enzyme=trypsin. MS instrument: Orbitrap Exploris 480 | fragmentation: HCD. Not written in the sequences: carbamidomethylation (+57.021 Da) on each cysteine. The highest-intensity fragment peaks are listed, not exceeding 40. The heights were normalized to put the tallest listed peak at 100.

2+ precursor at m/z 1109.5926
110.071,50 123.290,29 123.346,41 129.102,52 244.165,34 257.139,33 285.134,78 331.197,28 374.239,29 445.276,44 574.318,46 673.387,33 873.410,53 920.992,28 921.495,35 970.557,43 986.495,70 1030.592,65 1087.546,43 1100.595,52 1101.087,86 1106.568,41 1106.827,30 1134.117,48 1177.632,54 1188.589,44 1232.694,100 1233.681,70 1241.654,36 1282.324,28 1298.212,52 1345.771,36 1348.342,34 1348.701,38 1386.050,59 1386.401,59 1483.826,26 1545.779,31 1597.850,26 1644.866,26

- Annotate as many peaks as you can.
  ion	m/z
y3 +NLK	374.239
y4 +A	445.276
y5 +E	574.318
y6 +V	673.387
y9 +PFI	1030.592
y11 +TT	1232.694
y12 +I	1345.771
y14 +DH	1597.850
y17++ +GSV	920.992
b8	873.410
b9 +I	986.495
b10 +T	1087.546
b11 +T	1188.589
b15	1644.866
y1-H2O	129.102
prec-H2O++	1100.595
prec-NH3++	1101.087
Imm-H	110.071
y17++ iso1	921.495

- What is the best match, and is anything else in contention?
  YTIGSVDHITTPFIVEANLK (secure, 99%)

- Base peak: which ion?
  m/z 1232.694 corresponds to y11, i.e. the last 11 residues (TTPFIVEANLK), charge 1+.

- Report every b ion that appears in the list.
  b8, b9, b10, b11 and b15.